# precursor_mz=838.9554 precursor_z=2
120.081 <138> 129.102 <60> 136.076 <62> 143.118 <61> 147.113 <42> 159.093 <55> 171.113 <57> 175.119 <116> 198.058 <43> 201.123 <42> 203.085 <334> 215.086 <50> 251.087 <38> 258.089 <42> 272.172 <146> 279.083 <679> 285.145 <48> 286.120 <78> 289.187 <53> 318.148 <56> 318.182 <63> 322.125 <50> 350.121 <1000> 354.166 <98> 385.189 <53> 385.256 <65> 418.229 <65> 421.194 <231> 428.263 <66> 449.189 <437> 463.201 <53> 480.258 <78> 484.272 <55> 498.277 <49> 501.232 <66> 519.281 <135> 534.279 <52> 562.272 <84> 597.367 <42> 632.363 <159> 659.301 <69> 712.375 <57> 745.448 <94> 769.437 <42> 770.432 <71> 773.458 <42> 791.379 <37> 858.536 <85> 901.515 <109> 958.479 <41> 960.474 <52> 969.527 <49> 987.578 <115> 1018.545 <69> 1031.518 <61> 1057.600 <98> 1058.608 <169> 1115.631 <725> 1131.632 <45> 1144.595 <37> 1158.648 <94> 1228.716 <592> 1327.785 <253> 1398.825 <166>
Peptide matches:
  MM[+15.9949]AVLGAELILTEAAK (50%)
  M[+15.9949]MAVLGAELILTEAAK (50%)
Measured neutral mass: 1675.896 Da
Peak identities, taking the likeliest candidate: 129.102 -> y1-H2O, 143.118 -> AV-CO internal, 147.113 -> y1, 171.113 -> AV internal, 201.123 -> y2-NH3, 215.086 -> b2-CH4SO, 251.087 -> a2, 279.083 -> b2, 286.120 -> b3-CH4SO, 289.187 -> y3, 318.148 -> M[+15.9949]AV internal, 322.125 -> a3, 350.121 -> b3, 385.189 -> b4-CH4SO, 418.229 -> y4, 421.194 -> a4, 449.189 -> b4, 498.277 -> b5-CH4SO, 519.281 -> y5, 534.279 -> a5, 562.272 -> b5, 632.363 -> y6, 745.448 -> y7, 858.536 -> y8, 987.578 -> y9, 1058.608 -> y10, 1115.631 -> y11, 1228.716 -> y12, 1327.785 -> y13, 1398.825 -> y14

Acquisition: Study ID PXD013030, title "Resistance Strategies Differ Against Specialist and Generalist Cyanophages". Recorded for this sample: organism: Synechococcus; treatment: cyanophage infection. The digestion used trypsin. Acquisition: HCD on Q Exactive.